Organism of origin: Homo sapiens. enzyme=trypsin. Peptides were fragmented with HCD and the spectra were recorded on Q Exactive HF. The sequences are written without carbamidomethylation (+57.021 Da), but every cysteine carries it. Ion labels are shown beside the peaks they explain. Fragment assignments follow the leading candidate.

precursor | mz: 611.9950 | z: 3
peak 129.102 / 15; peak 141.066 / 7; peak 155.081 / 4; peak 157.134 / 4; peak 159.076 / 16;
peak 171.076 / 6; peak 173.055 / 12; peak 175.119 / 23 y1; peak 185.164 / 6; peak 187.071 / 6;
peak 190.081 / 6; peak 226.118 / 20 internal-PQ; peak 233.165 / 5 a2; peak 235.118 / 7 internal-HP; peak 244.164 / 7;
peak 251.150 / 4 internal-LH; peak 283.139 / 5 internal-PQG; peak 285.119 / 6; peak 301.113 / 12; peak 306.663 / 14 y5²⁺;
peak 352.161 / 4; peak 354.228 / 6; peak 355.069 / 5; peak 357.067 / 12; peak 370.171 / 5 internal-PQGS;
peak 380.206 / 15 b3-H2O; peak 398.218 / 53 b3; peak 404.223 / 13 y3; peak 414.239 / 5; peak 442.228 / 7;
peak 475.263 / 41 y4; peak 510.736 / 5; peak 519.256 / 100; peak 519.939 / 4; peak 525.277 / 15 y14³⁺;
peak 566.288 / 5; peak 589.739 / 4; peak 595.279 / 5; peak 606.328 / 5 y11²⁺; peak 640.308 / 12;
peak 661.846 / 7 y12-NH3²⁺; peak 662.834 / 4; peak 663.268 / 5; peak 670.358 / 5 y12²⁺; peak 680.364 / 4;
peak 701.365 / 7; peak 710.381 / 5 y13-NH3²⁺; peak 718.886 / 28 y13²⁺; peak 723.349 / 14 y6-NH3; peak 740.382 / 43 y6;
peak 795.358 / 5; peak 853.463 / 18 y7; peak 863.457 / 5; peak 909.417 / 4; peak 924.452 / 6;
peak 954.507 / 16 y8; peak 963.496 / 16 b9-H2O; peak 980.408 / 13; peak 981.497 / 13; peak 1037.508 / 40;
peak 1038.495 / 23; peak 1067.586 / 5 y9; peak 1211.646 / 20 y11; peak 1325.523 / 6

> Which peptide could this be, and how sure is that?
FLHPQGSLTIQHATQR - confident